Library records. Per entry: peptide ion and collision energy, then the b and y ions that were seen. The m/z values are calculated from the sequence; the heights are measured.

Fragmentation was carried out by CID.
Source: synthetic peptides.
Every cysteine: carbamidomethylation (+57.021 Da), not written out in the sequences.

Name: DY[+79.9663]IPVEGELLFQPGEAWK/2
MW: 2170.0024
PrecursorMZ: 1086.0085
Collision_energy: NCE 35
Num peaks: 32
333.192 2 y2
359.064 1 b2
404.229 2 y3
472.148 22 b3
533.272 4 y4
569.201 5 b4
668.269 9 b5
687.346 100 y6
797.312 20 b6
801.912 2 y14 2+
815.405 44 y7
850.438 63 y15 2+
854.333 4 b7
906.980 11 y16 2+
962.473 78 y8
983.376 14 b8
1028.495 19 y17 2+
1075.557 38 y9
1096.460 8 b9
1188.641 21 y10
1209.544 53 b10
1317.684 6 y11
1356.612 61 b11
1374.705 26 y12
1484.671 64 b12
1503.748 33 y13
1581.724 2 b13
1602.816 3 y14
1638.745 3 b14
1699.869 31 y15
1767.788 3 b15
1838.825 3 b16

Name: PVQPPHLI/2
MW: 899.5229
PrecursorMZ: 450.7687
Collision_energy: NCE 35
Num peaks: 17
132.102 3 y1
197.128 33 b2
245.186 9 y2
325.187 63 b3
328.679 37 b6 2+
352.708 5 y6 2+
382.245 4 y3
385.221 65 b7 2+
402.242 2 y7 2+
422.240 10 b4
479.298 4 y4
519.293 1 b5
576.350 100 y5
656.352 19 b6
704.409 44 y6
769.436 11 b7
803.477 7 y7

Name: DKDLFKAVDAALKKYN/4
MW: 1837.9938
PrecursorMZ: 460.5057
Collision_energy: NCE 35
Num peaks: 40
244.129 6 b2
276.661 4 y4 2+
296.124 3 y2
333.203 7 y5 2+
341.194 6 y9 3+
344.850 2 b9 3+
359.156 21 b3
364.873 6 y10 3+
368.721 7 y6 2+
374.205 2 b6 2+
392.208 3 b11 3+
404.240 97 y7 2+
407.571 19 y11 3+
409.724 3 b7 2+
424.219 8 y3
429.903 2 b12 3+
472.240 7 b4
494.289 100 y13 3+
511.287 28 y9 2+
515.300 5 b14 3+
516.772 37 b9 2+
532.631 63 y14 3+
546.806 52 y10 2+
552.314 24 y4
569.654 10 b15 3+
575.330 16 y15 3+
587.809 6 b11 2+
610.854 27 y11 2+
619.309 13 b5
665.398 10 y5
684.388 5 y12 2+
708.398 1 b13 2+
736.435 3 y6
740.930 1 y13 2+
747.404 4 b6
772.446 1 b14 2+
798.443 1 y14 2+
807.472 2 y7
818.441 1 b7
922.499 1 y8

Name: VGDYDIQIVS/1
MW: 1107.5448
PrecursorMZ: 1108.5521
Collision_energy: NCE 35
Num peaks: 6
446.261 2 y4
550.214 5 b5
663.298 11 b6
791.357 22 b7
904.441 74 b8
1003.509 100 b9

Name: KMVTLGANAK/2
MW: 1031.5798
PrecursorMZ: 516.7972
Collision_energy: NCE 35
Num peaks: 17
218.150 2 y2
260.143 6 b2
315.686 2 b6 2+
332.193 4 y3
359.211 11 b3
403.230 3 y4
443.744 4 b9 2+
452.750 2 y9 2+
460.251 39 y5
573.336 27 y6
630.364 2 b6
674.383 52 y7
701.401 4 b7
773.452 83 y8
815.444 4 b8
886.482 11 b9
904.492 100 y9

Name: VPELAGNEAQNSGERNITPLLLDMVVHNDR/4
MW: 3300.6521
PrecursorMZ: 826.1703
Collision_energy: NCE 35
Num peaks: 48
326.171 4 b3
370.196 2 y6 2+
404.189 4 y3
435.716 5 y7 2+
439.255 4 b4
493.230 2 y8 2+
510.292 5 b5
541.248 16 y4
549.772 4 y9 2+
606.314 4 y10 2+
636.016 4 y16 3+
640.316 23 y5
679.030 2 y17 3+
681.357 2 b7
698.037 5 y18 3+
711.382 9 y12 2+
727.048 5 y19 3+
739.385 9 y6
761.906 5 y13 2+
765.062 7 y20 3+
776.871 4 b15 2+
807.748 5 y21 3+
810.399 7 b8
831.427 5 y22 3+
870.425 9 y7
874.442 14 y23 3+
875.469 4 y15 2+
881.436 5 b9
890.435 5 b17 2+
912.456 14 y24 3+
931.463 100 y25 3+
940.958 16 b18 2+
953.520 4 y16 2+
955.142 88 y26 3+
985.452 12 y8
992.837 46 y27 3+
1004.845 2 b28 3+
1035.851 27 y28 3+
1043.187 14 b29 3+
1046.552 7 y18 2+
1068.202 7 y29 3+
1098.536 7 y9
1102.569 7 b21 2+
1211.620 4 y10
1216.624 12 b23 2+
1282.145 2 b24 2+
1311.159 2 y23 2+
1421.757 4 y12

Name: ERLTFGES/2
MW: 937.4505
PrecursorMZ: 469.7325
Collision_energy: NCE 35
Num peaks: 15
235.092 5 y2
286.151 6 b2
292.114 7 y3
324.179 2 b5 2+
352.690 4 b6 2+
399.235 8 b3
405.211 1 y7 2+
417.211 100 b7 2+
439.182 19 y4
500.283 18 b4
540.230 3 y5
647.351 23 b5
653.314 8 y6
704.373 12 b6
833.415 54 b7

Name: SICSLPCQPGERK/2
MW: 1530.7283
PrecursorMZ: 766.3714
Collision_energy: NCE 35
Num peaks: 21
303.214 4 y2
357.698 3 y6 2+
361.154 5 b3
448.186 3 b4
486.240 3 y8 2+
489.278 1 y4
542.782 2 y9 2+
561.270 3 b5
586.331 26 y5
658.323 4 b6
666.313 26 y11 2+
693.319 3 b12 2+
714.389 5 y6
722.855 5 y12 2+
874.420 3 y7
946.412 3 b8
971.473 100 y8
1084.557 6 y9
1171.589 8 y10
1229.529 2 b11
1331.620 2 y11

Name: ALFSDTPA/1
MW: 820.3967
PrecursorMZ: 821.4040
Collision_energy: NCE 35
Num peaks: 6
288.155 1 y3
332.197 1 b3
534.256 3 b5
635.304 100 b6
637.283 7 y6
732.356 5 b7

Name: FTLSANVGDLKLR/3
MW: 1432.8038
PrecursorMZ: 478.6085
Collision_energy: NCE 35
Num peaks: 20
175.119 5 y1
249.123 20 b2
265.195 2 y4 2+
288.203 18 y2
322.708 11 y5 2+
351.219 1 y6 2+
400.753 2 y7 2+
416.298 1 y3
449.239 3 b4
457.775 8 y8 2+
493.293 8 y9 2+
520.277 3 b5
529.382 1 y4
536.809 35 y10 2+
573.811 2 b11 2+
593.351 100 y11 2+
630.353 2 b12 2+
643.875 19 y12 2+
644.409 14 y5
914.542 2 y8

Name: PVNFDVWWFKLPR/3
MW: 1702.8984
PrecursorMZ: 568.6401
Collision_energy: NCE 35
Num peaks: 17
197.128 4 b2
272.172 3 y2
311.171 2 b3
330.713 1 y5 2+
385.256 5 y3
423.753 6 y6 2+
458.240 2 b4
513.351 17 y4
516.793 17 y7 2+
623.840 8 y9 2+
660.419 7 y5
672.335 2 b6
697.374 7 y10 2+
754.396 100 y11 2+
803.930 16 y12 2+
846.498 3 y6
858.414 1 b7

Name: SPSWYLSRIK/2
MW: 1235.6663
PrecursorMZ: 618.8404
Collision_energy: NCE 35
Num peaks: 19
185.092 4 b2
260.197 7 y2
272.124 8 b3
390.242 3 y6 2+
416.298 11 y3
458.203 10 b4
483.282 16 y7 2+
489.246 46 b8 2+
503.330 44 y4
526.798 57 y8 2+
545.788 6 b9 2+
575.324 23 y9 2+
734.351 7 b6
779.477 100 y6
821.383 2 b7
965.557 35 y7
977.484 24 b8
1052.589 24 y8
1090.568 29 b9